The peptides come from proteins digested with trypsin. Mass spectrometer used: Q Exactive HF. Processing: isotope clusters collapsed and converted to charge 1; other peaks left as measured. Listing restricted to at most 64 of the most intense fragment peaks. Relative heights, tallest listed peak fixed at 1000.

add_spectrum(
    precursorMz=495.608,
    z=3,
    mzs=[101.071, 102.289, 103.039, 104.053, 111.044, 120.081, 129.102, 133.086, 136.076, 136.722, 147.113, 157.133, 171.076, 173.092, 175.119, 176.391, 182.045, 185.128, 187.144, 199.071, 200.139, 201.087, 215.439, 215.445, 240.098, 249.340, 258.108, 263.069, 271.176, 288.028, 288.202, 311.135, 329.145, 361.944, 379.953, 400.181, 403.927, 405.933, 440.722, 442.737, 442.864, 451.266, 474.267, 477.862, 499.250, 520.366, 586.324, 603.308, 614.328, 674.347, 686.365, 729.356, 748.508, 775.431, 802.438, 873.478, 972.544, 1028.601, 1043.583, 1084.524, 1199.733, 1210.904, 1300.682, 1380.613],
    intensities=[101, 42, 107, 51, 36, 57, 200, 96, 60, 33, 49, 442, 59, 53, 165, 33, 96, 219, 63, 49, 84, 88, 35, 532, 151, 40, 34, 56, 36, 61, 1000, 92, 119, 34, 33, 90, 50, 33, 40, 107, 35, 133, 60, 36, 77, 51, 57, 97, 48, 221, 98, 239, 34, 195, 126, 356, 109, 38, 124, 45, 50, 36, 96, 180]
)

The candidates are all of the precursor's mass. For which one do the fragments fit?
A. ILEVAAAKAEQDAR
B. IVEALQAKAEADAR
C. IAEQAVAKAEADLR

Option: C; peptide: IAEQAVAKAEADLR. Ion types: b and y; matched: 2 for A, 2 for B and 13 for C.

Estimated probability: 0.99
Labelled peaks: 101.071 is immonium Q, 157.133 is a2, 173.092 is int. AE-CO, 175.119 is y1, 185.128 is b2, 200.139 is int. AK, 201.087 is int. AE, 240.098 is int. EQ-H2O, 258.108 is int. EQ, 271.176 is y2-NH3, 288.202 is y2, 311.135 is int. AEQ-H2O, 329.145 is int. AEQ, 400.181 is int. AEQA, 474.267 is y4, 586.324 is y11++, 603.308 is y5, 674.347 is y6, 686.365 is y13++, 802.438 is y7, 873.478 is y8, 972.544 is y9, 1043.583 is y10, 1300.682 is y12